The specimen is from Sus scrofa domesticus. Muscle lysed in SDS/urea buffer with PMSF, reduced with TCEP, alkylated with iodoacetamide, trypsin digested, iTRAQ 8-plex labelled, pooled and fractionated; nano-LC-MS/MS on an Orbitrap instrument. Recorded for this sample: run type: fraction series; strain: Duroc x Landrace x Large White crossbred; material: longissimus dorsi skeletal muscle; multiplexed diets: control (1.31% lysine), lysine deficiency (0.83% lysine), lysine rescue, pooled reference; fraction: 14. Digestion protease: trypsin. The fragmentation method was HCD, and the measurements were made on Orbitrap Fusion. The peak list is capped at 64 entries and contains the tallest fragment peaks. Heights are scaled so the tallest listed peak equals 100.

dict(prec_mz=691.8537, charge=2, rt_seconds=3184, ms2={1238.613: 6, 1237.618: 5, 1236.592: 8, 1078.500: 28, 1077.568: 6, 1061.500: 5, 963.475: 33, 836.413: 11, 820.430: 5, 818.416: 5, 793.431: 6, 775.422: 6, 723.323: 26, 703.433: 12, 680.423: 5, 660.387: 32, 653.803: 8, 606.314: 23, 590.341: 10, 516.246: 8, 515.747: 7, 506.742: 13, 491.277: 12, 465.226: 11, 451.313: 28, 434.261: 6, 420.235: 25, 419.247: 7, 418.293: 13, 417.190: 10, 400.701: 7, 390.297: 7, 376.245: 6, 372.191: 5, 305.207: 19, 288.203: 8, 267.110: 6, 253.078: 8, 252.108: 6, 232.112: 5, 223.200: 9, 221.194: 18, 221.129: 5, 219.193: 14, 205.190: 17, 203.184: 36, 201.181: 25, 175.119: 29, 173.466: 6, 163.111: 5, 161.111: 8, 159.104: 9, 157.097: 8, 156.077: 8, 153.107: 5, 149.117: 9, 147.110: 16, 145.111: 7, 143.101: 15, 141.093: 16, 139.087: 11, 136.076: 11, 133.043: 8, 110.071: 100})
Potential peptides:
1) (+304.21)-DGMDILC(+57.02)VR - confident
Molecular formula: C50[13C]7H99N16[15N]O18S2 | Theoretical neutral mass: 1381.7001 Da | Mass error: -5.2 ppm | Intensity explained: 20% | Bond coverage: 4 of 8 | Specificity: one end was not made by the enzyme | Residues the ladder does not order: G2-D4, L6-V8
Assignments:
y(1) 175.119
y(5) 660.387
y(8) 963.475
b(1) 420.235
b(4) 723.323
b(5) 836.413
y(3)-NH3 417.190
Imm-C(cam) 133.043